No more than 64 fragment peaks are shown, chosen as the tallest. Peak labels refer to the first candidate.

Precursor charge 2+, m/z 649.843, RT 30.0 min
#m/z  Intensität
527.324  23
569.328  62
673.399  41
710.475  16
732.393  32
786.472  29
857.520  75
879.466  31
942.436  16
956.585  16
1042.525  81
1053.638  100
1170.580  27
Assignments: 569.328 [y5]; 732.393 [y6]; 879.466 [y7]; 1042.525 [y8]; 1170.580 [y9]; 942.436 [b7]
Peptide candidates:
* KQYFYPDLPK | very strong, 99%
Chemical formula: C64H91N13O16
Calculated monoisotopic mass: 1297.6707 Da
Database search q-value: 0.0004
Protein match: Glutamyl-tRNA(Gln) amidotransferase subunit B, chloroplastic/mitochondrial (GATB, Q9FV81)
Protein positions: 146-155
Protein's organism: Arabidopsis thaliana
Measured neutral mass: 1297.671 Da
Stretches of unproven order: P6-D7, L8-K10
Probably co-isolated: DKPVALSIVQAR, charge 2, m/z 648.89; its peaks: 673.399 [y6]; 857.520 [y8]; 956.585 [y9]; 1053.638 [y10]

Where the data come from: organism=Arabidopsis thaliana. Proteolysis: trypsin. The instrument was Q Exactive.